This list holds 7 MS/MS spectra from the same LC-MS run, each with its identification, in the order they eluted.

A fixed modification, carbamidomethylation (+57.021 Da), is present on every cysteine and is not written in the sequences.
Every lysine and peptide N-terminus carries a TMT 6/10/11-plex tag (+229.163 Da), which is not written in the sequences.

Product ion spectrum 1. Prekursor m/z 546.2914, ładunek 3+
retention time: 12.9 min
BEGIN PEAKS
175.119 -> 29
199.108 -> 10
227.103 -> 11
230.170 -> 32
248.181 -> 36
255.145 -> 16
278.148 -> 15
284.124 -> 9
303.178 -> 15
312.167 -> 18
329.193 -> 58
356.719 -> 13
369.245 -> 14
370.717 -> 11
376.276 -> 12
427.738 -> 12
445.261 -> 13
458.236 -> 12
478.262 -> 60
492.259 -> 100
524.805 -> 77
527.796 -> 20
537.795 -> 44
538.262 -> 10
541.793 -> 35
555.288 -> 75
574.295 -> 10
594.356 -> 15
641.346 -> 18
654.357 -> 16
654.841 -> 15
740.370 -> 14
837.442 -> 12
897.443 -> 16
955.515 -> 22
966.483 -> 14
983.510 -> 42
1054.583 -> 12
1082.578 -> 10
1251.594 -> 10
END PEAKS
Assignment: RPAGEGGEVPEGPR (0.99)
Mass error: -0.5 ppm
Order not fixed by the main ion series: P2-E5, G12-P13
Peaks accounted for:
BEGIN PEAKS
175.119 -> 29 [y1]
199.108 -> 10 [internal PE-CO]
227.103 -> 11 [internal PE]
230.170 -> 32 [whole tag]
248.181 -> 36 [?]
255.145 -> 16 [y2-NH3]
278.148 -> 15 [y5(2+)]
284.124 -> 9 [internal PEG]
303.178 -> 15 [?]
312.167 -> 18 [y3-NH3]
329.193 -> 58 [y3]
356.719 -> 13 [?]
369.245 -> 14 [?]
370.717 -> 11 [b5(2+)]
376.276 -> 12 [?]
427.738 -> 12 [b7(2+)]
445.261 -> 13 [?]
458.236 -> 12 [y4]
478.262 -> 60 [?]
492.259 -> 100 [b8(2+)]
524.805 -> 77 [?]
527.796 -> 20 [?]
537.795 -> 44 [?]
538.262 -> 10 [y5-NH3]
541.793 -> 35 [b9(2+)]
555.288 -> 75 [y5]
574.295 -> 10 [?]
594.356 -> 15 [b4-NH3]
641.346 -> 18 [?]
654.357 -> 16 [y6]
654.841 -> 15 [b11(2+)]
740.370 -> 14 [?]
837.442 -> 12 [b7-NH3]
897.443 -> 16 [y9]
955.515 -> 22 [a8]
966.483 -> 14 [b8-NH3]
983.510 -> 42 [b8]
1054.583 -> 12 [a9]
1082.578 -> 10 [b9]
1251.594 -> 10 [y13]
END PEAKS

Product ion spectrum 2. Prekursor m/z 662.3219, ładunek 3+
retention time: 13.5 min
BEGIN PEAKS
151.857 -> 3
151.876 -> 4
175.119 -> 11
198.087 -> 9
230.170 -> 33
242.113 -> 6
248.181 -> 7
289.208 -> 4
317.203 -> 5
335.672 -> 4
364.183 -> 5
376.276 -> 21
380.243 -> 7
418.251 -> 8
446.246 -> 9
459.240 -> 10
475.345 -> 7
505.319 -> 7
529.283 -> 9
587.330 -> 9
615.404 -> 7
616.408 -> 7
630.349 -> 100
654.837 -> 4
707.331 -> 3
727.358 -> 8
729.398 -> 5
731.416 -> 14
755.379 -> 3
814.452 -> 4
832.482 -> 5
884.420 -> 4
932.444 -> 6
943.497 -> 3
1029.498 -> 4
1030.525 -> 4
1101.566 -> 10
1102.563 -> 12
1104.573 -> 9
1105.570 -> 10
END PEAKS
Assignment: GGDPGGGAASPPQAASSSER (0.90)
Mass error: -0.5 ppm
Order not fixed by the main ion series: G1-D3, P4-G7, A8-S10, P12-Q13, A14-E19
Peaks accounted for:
BEGIN PEAKS
151.857 -> 3 [?]
151.876 -> 4 [?]
175.119 -> 11 [y1]
198.087 -> 9 [?]
230.170 -> 33 [whole tag]
242.113 -> 6 [?]
248.181 -> 7 [?]
289.208 -> 4 [?]
317.203 -> 5 [?]
335.672 -> 4 [?]
364.183 -> 5 [?]
376.276 -> 21 [?]
380.243 -> 7 [?]
418.251 -> 8 [?]
446.246 -> 9 [?]
459.240 -> 10 [b3]
475.345 -> 7 [?]
505.319 -> 7 [?]
529.283 -> 9 [?]
587.330 -> 9 [?]
615.404 -> 7 [?]
616.408 -> 7 [?]
630.349 -> 100 [?]
654.837 -> 4 [?]
707.331 -> 3 [y7]
727.358 -> 8 [b7]
729.398 -> 5 [?]
731.416 -> 14 [?]
755.379 -> 3 [?]
814.452 -> 4 [?]
832.482 -> 5 [?]
884.420 -> 4 [?]
932.444 -> 6 [y9]
943.497 -> 3 [?]
1029.498 -> 4 [y10]
1030.525 -> 4 [?]
1101.566 -> 10 [?]
1102.563 -> 12 [?]
1104.573 -> 9 [?]
1105.570 -> 10 [?]
END PEAKS

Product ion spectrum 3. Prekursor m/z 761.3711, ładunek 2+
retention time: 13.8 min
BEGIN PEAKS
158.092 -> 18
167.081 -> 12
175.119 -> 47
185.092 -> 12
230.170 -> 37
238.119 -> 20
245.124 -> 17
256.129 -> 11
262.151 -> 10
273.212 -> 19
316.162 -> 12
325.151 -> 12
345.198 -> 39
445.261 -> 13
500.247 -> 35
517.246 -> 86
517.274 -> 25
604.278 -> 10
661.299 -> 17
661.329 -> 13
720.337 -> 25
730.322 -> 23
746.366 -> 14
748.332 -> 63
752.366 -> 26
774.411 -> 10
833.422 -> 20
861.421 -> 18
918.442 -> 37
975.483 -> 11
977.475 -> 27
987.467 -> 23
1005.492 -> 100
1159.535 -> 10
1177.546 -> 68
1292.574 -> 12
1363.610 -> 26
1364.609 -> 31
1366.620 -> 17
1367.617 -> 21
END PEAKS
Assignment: DGDSGSLGSPSASR (0.99)
Mass error: +0.4 ppm
Order not fixed by the main ion series: G2-D3, P10-A12
Peaks accounted for:
BEGIN PEAKS
158.092 -> 18 [y1-NH3]
167.081 -> 12 [internal SP-H2O]
175.119 -> 47 [y1]
185.092 -> 12 [internal SP]
230.170 -> 37 [whole tag]
238.119 -> 20 [internal PSA-H2O]
245.124 -> 17 [y2-NH3]
256.129 -> 11 [internal PSA]
262.151 -> 10 [y2]
273.212 -> 19 [?]
316.162 -> 12 [y3-NH3]
325.151 -> 12 [?]
345.198 -> 39 [b1]
445.261 -> 13 [?]
500.247 -> 35 [y5-NH3]
517.246 -> 86 [b3]
517.274 -> 25 [y5]
604.278 -> 10 [b4]
661.299 -> 17 [b5]
661.329 -> 13 [y7]
720.337 -> 25 [a6]
730.322 -> 23 [b6-H2O]
746.366 -> 14 [?]
748.332 -> 63 [b6]
752.366 -> 26 [prec-H2O(2+)]
774.411 -> 10 [y8]
833.422 -> 20 [a7]
861.421 -> 18 [b7]
918.442 -> 37 [b8]
975.483 -> 11 [?]
977.475 -> 27 [?]
987.467 -> 23 [b9-H2O]
1005.492 -> 100 [y11]
1159.535 -> 10 [y13-H2O]
1177.546 -> 68 [y13]
1292.574 -> 12 [?]
1363.610 -> 26 [?]
1364.609 -> 31 [?]
1366.620 -> 17 [?]
1367.617 -> 21 [?]
END PEAKS

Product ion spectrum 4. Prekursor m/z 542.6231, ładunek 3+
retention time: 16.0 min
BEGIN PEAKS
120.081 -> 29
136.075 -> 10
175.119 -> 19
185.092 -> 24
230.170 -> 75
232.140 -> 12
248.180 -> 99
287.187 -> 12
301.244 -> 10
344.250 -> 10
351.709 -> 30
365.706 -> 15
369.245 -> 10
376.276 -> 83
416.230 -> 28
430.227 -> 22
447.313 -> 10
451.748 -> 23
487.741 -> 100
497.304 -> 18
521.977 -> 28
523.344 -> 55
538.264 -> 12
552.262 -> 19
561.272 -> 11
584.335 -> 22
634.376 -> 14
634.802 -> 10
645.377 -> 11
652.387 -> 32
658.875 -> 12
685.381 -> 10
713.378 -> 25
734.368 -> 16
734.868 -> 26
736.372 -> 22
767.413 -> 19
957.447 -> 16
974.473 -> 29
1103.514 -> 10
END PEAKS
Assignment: RQSEEDEFK (0.99)
Mass error: +0.8 ppm
Order not fixed by the main ion series: R1-E4
Peaks accounted for:
BEGIN PEAKS
120.081 -> 29 [imm F]
136.075 -> 10 [?]
175.119 -> 19 [?]
185.092 -> 24 [?]
230.170 -> 75 [whole tag]
232.140 -> 12 [?]
248.180 -> 99 [?]
287.187 -> 12 [?]
301.244 -> 10 [?]
344.250 -> 10 [?]
351.709 -> 30 [?]
365.706 -> 15 [b4(2+)]
369.245 -> 10 [?]
376.276 -> 83 [y1]
416.230 -> 28 [?]
430.227 -> 22 [b5(2+)]
447.313 -> 10 [?]
451.748 -> 23 [?]
487.741 -> 100 [b6(2+)]
497.304 -> 18 [b2-NH3]
521.977 -> 28 [?]
523.344 -> 55 [y2]
538.264 -> 12 [?]
552.262 -> 19 [b7(2+)]
561.272 -> 11 [?]
584.335 -> 22 [b3-NH3]
634.376 -> 14 [y3-H2O]
634.802 -> 10 [?]
645.377 -> 11 [?]
652.387 -> 32 [y3]
658.875 -> 12 [?]
685.381 -> 10 [?]
713.378 -> 25 [b4-NH3]
734.368 -> 16 [?]
734.868 -> 26 [?]
736.372 -> 22 [?]
767.413 -> 19 [y4]
957.447 -> 16 [b6-NH3]
974.473 -> 29 [b6]
1103.514 -> 10 [b7]
END PEAKS

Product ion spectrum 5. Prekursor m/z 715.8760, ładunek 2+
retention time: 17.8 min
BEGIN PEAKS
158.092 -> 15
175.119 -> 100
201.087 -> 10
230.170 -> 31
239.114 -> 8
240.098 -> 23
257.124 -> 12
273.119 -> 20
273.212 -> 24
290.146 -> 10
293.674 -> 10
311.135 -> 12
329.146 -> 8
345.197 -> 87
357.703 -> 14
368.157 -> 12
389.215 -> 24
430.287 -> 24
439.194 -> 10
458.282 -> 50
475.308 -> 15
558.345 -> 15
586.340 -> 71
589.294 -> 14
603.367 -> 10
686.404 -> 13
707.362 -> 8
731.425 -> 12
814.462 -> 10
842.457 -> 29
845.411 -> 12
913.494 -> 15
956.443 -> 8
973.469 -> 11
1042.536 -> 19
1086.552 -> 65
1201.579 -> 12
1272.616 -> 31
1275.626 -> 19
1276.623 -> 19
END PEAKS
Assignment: DLQQQAEVDR (0.99)
Mass error: +0.7 ppm
Order not fixed by the main ion series: none
Peaks accounted for:
BEGIN PEAKS
158.092 -> 15 [y1-NH3]
175.119 -> 100 [y1]
201.087 -> 10 [internal AE]
230.170 -> 31 [whole tag]
239.114 -> 8 [?]
240.098 -> 23 [?]
257.124 -> 12 [internal QQ]
273.119 -> 20 [y2-NH3]
273.212 -> 24 [?]
290.146 -> 10 [y2]
293.674 -> 10 [?]
311.135 -> 12 [internal QAE-H2O]
329.146 -> 8 [internal QAE]
345.197 -> 87 [b1]
357.703 -> 14 [?]
368.157 -> 12 [?]
389.215 -> 24 [y3]
430.287 -> 24 [a2]
439.194 -> 10 [?]
458.282 -> 50 [b2]
475.308 -> 15 [?]
558.345 -> 15 [a3]
586.340 -> 71 [b3]
589.294 -> 14 [y5]
603.367 -> 10 [?]
686.404 -> 13 [?]
707.362 -> 8 [prec-NH3(2+)]
731.425 -> 12 [?]
814.462 -> 10 [a5]
842.457 -> 29 [b5]
845.411 -> 12 [y7]
913.494 -> 15 [b6]
956.443 -> 8 [y8-NH3]
973.469 -> 11 [y8]
1042.536 -> 19 [b7]
1086.552 -> 65 [y9]
1201.579 -> 12 [?]
1272.616 -> 31 [?]
1275.626 -> 19 [?]
1276.623 -> 19 [?]
END PEAKS

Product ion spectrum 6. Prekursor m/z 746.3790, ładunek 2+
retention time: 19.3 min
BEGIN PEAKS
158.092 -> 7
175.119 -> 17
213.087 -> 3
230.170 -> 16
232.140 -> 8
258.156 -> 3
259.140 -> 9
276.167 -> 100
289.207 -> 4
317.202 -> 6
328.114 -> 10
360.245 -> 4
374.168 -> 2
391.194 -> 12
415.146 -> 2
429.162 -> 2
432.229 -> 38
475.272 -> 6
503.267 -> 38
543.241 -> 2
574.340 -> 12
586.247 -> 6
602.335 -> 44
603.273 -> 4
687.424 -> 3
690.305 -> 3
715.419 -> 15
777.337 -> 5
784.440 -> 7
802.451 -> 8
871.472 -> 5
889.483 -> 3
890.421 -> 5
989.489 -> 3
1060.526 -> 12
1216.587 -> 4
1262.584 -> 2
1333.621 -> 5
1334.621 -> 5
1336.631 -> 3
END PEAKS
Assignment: SDAVISSPDDTR (0.99)
Mass error: +1.3 ppm
Order not fixed by the main ion series: P8-D9
Peaks accounted for:
BEGIN PEAKS
158.092 -> 7 [y1-NH3]
175.119 -> 17 [y1]
213.087 -> 3 [internal PD]
230.170 -> 16 [whole tag]
232.140 -> 8 [?]
258.156 -> 3 [y2-H2O]
259.140 -> 9 [y2-NH3]
276.167 -> 100 [y2]
289.207 -> 4 [a1]
317.202 -> 6 [b1]
328.114 -> 10 [internal PDD]
360.245 -> 4 [?]
374.168 -> 2 [y3-NH3]
391.194 -> 12 [y3]
415.146 -> 2 [internal SPDD]
429.162 -> 2 [internal PDDT]
432.229 -> 38 [b2]
475.272 -> 6 [a3]
503.267 -> 38 [b3]
543.241 -> 2 [?]
574.340 -> 12 [a4]
586.247 -> 6 [y5-NH3]
602.335 -> 44 [b4]
603.273 -> 4 [y5]
687.424 -> 3 [a5]
690.305 -> 3 [y6]
715.419 -> 15 [b5]
777.337 -> 5 [y7]
784.440 -> 7 [b6-H2O]
802.451 -> 8 [b6]
871.472 -> 5 [b7-H2O]
889.483 -> 3 [b7]
890.421 -> 5 [y8]
989.489 -> 3 [y9]
1060.526 -> 12 [y10]
1216.587 -> 4 [b10]
1262.584 -> 2 [?]
1333.621 -> 5 [?]
1334.621 -> 5 [?]
1336.631 -> 3 [?]
END PEAKS

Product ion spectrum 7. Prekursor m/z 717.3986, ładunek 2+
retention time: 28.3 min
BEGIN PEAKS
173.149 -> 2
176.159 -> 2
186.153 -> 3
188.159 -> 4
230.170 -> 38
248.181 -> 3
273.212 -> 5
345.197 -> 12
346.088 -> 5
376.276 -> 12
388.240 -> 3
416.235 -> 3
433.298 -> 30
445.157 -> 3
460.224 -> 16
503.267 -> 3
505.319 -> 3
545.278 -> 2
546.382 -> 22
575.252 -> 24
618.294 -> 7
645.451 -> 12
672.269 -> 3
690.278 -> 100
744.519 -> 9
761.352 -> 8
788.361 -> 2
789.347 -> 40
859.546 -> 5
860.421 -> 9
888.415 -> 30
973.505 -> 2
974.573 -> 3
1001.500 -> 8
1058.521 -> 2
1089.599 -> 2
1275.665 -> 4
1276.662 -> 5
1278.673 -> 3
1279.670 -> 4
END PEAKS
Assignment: DDDDVVIGK (0.99)
Mass error: +0.8 ppm
Order not fixed by the main ion series: none
Peaks accounted for:
BEGIN PEAKS
173.149 -> 2 [?]
176.159 -> 2 [?]
186.153 -> 3 [?]
188.159 -> 4 [?]
230.170 -> 38 [whole tag]
248.181 -> 3 [?]
273.212 -> 5 [?]
345.197 -> 12 [b1]
346.088 -> 5 [internal DDD]
376.276 -> 12 [y1]
388.240 -> 3 [?]
416.235 -> 3 [?]
433.298 -> 30 [y2]
445.157 -> 3 [internal DDDV]
460.224 -> 16 [b2]
503.267 -> 3 [?]
505.319 -> 3 [?]
545.278 -> 2 [?]
546.382 -> 22 [y3]
575.252 -> 24 [b3]
618.294 -> 7 [?]
645.451 -> 12 [y4]
672.269 -> 3 [b4-H2O]
690.278 -> 100 [b4]
744.519 -> 9 [y5]
761.352 -> 8 [a5]
788.361 -> 2 [?]
789.347 -> 40 [b5]
859.546 -> 5 [y6]
860.421 -> 9 [a6]
888.415 -> 30 [b6]
973.505 -> 2 [a7]
974.573 -> 3 [y7]
1001.500 -> 8 [b7]
1058.521 -> 2 [b8]
1089.599 -> 2 [y8]
1275.665 -> 4 [?]
1276.662 -> 5 [?]
1278.673 -> 3 [?]
1279.670 -> 4 [?]
END PEAKS

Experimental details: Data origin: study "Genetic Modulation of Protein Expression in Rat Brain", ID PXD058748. Taxon: Rattus norvegicus. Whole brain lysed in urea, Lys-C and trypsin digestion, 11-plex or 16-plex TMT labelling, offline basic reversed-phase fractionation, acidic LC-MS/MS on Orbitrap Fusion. Peptides were produced with trypsin as the protease. Instrument used: Orbitrap Fusion. Fragmentation used: HCD.